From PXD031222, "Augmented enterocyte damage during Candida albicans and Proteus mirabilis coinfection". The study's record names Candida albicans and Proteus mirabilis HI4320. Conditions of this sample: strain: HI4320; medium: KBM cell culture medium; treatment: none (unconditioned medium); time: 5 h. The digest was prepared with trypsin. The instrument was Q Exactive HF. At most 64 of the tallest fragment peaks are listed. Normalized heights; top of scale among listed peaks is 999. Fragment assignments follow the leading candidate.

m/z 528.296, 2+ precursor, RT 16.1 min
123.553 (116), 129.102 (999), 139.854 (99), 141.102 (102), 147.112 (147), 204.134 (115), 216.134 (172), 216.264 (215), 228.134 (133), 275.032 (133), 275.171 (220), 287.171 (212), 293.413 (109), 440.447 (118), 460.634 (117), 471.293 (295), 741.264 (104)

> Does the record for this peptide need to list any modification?
No modifications to list.

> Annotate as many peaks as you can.
129.102 [y1-H2O], 471.293 [y5], 275.171 [y3], 287.171 [b3], 216.134 [b2], 147.112 [y1], 228.134 [int(VAG)], 204.134 [y2]

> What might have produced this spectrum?
SKAPNSPVAGK 99%

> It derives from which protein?
Phosphate acetyltransferase (pta, B4EZE0, Proteus mirabilis), residues 636 to 646.

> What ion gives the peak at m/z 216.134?
The annotation at m/z 216.134 is b2, which stands for the first 2 residues (SK), charge 1+.

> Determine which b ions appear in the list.
b2 and b3.

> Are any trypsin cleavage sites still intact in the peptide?
Count: 1. Location: after K2.